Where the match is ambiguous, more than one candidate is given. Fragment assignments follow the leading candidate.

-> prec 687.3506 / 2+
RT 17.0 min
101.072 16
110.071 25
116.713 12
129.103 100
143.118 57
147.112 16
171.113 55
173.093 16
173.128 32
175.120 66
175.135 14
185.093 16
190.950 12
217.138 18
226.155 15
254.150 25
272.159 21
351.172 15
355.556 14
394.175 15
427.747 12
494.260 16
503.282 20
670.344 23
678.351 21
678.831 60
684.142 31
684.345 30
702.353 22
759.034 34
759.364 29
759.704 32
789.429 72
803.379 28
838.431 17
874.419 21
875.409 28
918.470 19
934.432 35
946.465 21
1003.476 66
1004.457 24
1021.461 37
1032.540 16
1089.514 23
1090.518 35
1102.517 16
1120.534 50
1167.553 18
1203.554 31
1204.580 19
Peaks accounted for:
* 147.112 = y1 +K
* 503.282 = y5
* 803.379 = y8 +DGQ
* 874.419 = y9 +A
* 1003.476 = y10 +E
* 1102.517 = y11 +V
* 171.113 = b2 +GI
* 272.159 = b3 +T
* 129.103 = y1-H2O
* 670.344 = y7-H2O
* 254.150 = b3-H2O
* 143.118 = a2
* 678.351 = prec-H2O++
* 678.831 = prec-NH3++
* 101.072 = Imm-Q
Best match: GITVEADGQAVDAK
Estimated confidence: very strong, 99%
Matched intensity: 37%; Bonds covered: 7 of 13; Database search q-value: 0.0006; From protein: PUA domain protein (DEACI_1932, A0A8S0W341); Species: Acididesulfobacillus acetoxydans; Precursor neutral mass: 1372.687 Da

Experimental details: Organism: Acididesulfobacillus acetoxydans. Experimental condition: strain: DSM 29876; material: cells; medium: anoxic basal medium with glycerol and yeast extract; time: mid-exponential phase; treatment: sulfate as electron acceptor (20 mM sulfate). Digested with trypsin. Instrument: Orbitrap Exploris 480, HCD.